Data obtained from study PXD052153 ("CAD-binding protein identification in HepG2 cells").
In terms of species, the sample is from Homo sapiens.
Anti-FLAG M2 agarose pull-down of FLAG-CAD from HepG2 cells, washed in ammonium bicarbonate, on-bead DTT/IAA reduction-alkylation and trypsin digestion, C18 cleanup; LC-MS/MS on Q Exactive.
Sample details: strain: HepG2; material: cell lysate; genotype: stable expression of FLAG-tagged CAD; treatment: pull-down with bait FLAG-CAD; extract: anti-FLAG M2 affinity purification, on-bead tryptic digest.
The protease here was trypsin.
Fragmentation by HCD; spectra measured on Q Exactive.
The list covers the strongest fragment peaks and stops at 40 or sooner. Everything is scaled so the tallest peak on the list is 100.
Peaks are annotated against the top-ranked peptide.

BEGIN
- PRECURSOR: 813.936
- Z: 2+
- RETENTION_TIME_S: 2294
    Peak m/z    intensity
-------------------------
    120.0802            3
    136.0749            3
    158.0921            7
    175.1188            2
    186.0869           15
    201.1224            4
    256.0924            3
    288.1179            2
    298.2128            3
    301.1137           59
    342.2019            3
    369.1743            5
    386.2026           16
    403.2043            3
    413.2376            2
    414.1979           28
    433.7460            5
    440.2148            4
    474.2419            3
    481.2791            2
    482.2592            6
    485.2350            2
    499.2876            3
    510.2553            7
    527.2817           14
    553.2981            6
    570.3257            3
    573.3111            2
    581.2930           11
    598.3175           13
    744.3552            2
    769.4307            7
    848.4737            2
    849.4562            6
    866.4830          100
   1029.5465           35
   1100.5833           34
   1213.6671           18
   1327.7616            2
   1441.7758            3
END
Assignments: 175.12: y1 +R, 403.20: y4 +GGN, 474.24: y5 +A, 573.31: y6 +V, 769.43: y8 +PV, 866.48: y9 +P, 433.75: y9²⁺, 1029.55: y10 +Y, 1100.58: y11 +A, 1213.67: y12 +L, 1441.78: y14 +DI, 186.09: b2 +[Carbamidomethyl]-GA, 301.11: b3 +D, 414.20: b4 +I, 527.28: b5 +L, 598.32: b6 +A, 849.46: y9-NH3, 158.09: a2, 386.20: a4, 499.29: a5, 570.33: a6, 298.21: int(ILA), 342.20: int(DIL), 413.24: int(ADIL), 481.28: int(PVVAGG), 136.07: imm. Y
Peptide: [Carbamidomethyl]-GADILAYPPVVAGGNR
P(correct): 65%
Lower-ranked matches: nothing close
Neutral mass: 1625.857 Da